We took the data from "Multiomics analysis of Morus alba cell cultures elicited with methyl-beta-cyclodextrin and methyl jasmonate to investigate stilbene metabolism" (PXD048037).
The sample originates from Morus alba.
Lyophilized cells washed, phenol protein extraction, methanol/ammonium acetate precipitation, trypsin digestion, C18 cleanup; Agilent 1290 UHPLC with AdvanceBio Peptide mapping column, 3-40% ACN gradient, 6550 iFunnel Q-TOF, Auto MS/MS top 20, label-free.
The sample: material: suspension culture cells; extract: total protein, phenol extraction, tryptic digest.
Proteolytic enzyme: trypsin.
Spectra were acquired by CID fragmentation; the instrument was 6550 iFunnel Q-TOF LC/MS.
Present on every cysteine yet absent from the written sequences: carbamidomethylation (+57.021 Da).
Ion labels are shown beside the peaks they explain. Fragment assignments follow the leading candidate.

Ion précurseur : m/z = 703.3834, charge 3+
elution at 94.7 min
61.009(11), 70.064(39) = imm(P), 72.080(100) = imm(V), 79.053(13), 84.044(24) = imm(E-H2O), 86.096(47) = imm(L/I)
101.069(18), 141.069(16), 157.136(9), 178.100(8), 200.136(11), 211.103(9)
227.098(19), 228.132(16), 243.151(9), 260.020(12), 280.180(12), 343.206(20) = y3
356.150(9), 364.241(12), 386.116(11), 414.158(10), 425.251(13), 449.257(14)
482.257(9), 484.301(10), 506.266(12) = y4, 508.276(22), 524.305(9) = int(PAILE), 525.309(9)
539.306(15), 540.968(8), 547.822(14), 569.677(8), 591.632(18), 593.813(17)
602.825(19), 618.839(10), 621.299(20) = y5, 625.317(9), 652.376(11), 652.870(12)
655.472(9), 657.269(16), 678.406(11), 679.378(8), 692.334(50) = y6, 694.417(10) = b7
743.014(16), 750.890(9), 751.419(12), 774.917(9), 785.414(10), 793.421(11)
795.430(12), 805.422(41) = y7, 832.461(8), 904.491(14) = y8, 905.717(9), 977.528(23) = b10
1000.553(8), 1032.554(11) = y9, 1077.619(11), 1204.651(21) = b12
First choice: APAILEVGPEVQVLADYPAR
Certainty: fairly high, 90%
Molecular formula: C96H154N24O29; Monoisotopic mass: 2107.1314 Da; Measured neutral mass: 2107.128 Da; Order not fixed by the main ion series: A1-V7, G8-E10, P18-R20